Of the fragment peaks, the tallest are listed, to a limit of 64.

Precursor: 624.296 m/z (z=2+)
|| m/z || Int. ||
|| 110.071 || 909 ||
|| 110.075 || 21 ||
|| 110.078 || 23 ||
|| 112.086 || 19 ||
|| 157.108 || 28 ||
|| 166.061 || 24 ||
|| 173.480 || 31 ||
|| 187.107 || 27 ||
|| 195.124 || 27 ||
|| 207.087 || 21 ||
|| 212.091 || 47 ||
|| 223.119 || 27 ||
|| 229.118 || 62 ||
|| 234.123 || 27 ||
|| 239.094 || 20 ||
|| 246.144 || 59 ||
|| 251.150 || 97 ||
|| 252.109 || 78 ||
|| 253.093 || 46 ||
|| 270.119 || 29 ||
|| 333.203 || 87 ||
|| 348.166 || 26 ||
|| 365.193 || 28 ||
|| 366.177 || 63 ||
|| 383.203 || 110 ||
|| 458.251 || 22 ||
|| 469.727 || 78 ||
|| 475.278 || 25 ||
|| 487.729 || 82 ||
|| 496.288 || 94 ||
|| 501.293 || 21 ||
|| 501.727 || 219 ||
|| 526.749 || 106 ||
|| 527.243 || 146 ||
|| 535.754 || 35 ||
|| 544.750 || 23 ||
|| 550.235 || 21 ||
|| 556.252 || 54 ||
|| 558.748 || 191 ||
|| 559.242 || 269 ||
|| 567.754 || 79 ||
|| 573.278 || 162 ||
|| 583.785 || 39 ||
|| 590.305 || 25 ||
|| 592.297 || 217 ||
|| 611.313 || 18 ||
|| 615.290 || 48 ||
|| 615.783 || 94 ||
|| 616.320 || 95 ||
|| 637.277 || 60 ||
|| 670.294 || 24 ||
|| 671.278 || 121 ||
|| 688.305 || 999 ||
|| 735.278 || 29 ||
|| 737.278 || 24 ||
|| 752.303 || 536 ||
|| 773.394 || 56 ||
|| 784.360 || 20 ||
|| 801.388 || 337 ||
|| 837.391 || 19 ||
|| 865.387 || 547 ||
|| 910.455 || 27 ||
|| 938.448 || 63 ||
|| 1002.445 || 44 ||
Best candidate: RM[Oxidation]FADDLHNL
Est. probability: 99%
Modified residues: oxidation on M2 | Formula: C53H82N16O17S | Cleavages seen: 5 of 9 | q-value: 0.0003 | Taxon: Homo sapiens | Precursor neutral mass: 1246.577 Da | Order not fixed by the main ion series: R1-D5
Fragment assignments: [(110.071, "immonium H"), (112.086, "immonium R-NH3"), (229.118, "y2-NH3"), (246.144, "y2"), (251.150, "LH internal"), (252.109, "HN internal"), (365.193, "y3-H2O"), (366.177, "y3-NH3"), (383.203, "y3"), (458.251, "b4-CH4SO"), (496.288, "y4"), (501.727, "b8(2+)"), (550.235, "b9-NH3(2+)"), (558.748, "b9(2+)"), (573.278, "b5-CH4SO"), (592.297, "prec-CH4SO(2+)"), (611.313, "y5"), (615.290, "prec-H2O(2+)"), (615.783, "prec-NH3(2+)"), (637.277, "b5"), (688.305, "b6-CH4SO"), (735.278, "b6-NH3"), (752.303, "b6"), (801.388, "b7-CH4SO"), (837.391, "a7"), (865.387, "b7"), (938.448, "b8-CH4SO"), (1002.445, "b8")]

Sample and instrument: Organism(s): Homo sapiens. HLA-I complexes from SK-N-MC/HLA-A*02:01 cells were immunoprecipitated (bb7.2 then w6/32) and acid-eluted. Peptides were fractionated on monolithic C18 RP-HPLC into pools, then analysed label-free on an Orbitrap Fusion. Conditions of this sample: run type: fraction series; strain: SK-N-MC expressing HLA-A*02:01; material: cells; health: Ewing sarcoma; treatment: interferon gamma; dose: 100 IU/mL; time: 24 h; extract: HLA class I peptides (bb7.2 immunoprecipitation); fraction: 2. A protease was not used on the sample before the peptides were measured. MS2 spectra: HCD, acquired on Orbitrap Fusion.